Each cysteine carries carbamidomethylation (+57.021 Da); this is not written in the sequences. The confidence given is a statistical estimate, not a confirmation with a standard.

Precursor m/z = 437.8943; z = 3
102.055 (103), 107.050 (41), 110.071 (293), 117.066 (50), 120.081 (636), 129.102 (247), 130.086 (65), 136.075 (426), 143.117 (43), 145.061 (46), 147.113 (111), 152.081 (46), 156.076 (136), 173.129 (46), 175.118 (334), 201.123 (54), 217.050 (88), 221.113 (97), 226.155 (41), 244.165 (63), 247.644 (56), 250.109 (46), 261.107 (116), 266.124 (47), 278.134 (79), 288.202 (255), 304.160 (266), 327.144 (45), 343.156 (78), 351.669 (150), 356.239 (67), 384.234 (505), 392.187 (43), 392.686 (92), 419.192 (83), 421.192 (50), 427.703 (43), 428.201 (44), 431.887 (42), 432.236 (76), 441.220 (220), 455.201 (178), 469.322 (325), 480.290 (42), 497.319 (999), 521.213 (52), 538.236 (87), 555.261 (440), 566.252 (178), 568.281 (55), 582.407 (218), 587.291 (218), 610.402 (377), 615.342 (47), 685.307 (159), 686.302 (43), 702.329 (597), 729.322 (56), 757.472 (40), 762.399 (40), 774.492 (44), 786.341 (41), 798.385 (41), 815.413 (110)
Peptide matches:
1) [Acetyl]-HFQLEQDKPK	45%
2) something else	55%
What each peak is:
102.055	imm E
110.071	imm H
120.081	imm F
129.102	y1-H2O+
130.086	y1-NH3+
147.113	y1+
152.081	a1+
226.155	y2-H2O+
244.165	y2+
327.144	b2+
431.887	precursor-H2O+++
455.201	b3+
568.281	b4+
615.342	y5+

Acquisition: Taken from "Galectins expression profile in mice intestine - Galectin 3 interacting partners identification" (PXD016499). The analysed material came from Mus musculus. Sample conditions: strain: C57BL/6; material: jejunum enterocytes. The digest was prepared with trypsin. Ions fragmented via HCD.